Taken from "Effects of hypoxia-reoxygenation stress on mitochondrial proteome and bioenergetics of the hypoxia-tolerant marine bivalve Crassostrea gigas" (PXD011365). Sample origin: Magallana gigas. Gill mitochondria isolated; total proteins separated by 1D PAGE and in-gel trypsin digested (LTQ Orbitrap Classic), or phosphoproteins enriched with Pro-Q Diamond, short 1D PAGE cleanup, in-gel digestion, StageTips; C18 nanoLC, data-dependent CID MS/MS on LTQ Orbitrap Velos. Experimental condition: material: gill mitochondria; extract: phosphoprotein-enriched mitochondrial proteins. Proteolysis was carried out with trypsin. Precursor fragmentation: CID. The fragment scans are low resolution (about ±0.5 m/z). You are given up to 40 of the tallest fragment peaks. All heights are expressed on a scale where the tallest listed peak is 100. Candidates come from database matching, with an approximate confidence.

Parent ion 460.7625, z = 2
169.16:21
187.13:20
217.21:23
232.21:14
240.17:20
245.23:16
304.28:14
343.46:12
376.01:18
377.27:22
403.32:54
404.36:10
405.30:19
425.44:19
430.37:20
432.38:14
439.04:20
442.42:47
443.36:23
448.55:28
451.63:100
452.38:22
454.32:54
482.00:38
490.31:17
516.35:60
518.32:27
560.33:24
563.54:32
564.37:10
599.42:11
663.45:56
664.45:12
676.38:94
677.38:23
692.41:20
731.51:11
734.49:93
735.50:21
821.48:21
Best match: VSAFIVER (confidence 99%)
Molecular formula: C42H69N11O12 | Calculated monoisotopic mass: 919.5127 Da | Error: -2.5 ppm | Intensity explained: 51% | Precursor neutral mass: 919.510 Da | Residues the ladder does not order: E7-R8
Fragment annotation:
451.63	p-18^2
734.49	y6
516.35	y4
663.45	y5
403.32	y3
518.32	b5
377.27	a4
821.48	y7
169.16	b2-18
735.50	y6+i
240.17	b3-18
187.13	b2
405.30	b4
490.31	a5
304.28	y2
664.45	y5+i
599.42	b6-18
404.36	y3+i